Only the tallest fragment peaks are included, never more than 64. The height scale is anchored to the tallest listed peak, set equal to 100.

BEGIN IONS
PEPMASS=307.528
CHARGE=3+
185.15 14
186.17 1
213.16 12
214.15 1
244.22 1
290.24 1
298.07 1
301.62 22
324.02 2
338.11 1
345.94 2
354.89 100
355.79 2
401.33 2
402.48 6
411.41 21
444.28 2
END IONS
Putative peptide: VLSPLHVR 0.85
Modified residues: none; Formula: C42H73N13O10; Cleavages seen: 1 of 7; Precursor neutral mass: 919.562 Da; Order taken from the database: V1-L2, S3-R8
Marked peaks: y6 2+ (354.89), b2 (213.16), y6-H2O 2+ (345.94), y7-H2O 2+ (402.48), a2 (185.15), y7 2+ or y3 (411.41), p-H2O 3+ (301.62)

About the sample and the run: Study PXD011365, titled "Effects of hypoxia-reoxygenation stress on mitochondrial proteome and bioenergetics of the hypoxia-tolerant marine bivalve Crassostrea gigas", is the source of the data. The biological source of the sample is Magallana gigas. Peptides were generated by digestion with trypsin. Low-resolution MS/MS; allow 0.5 m/z on fragment masses.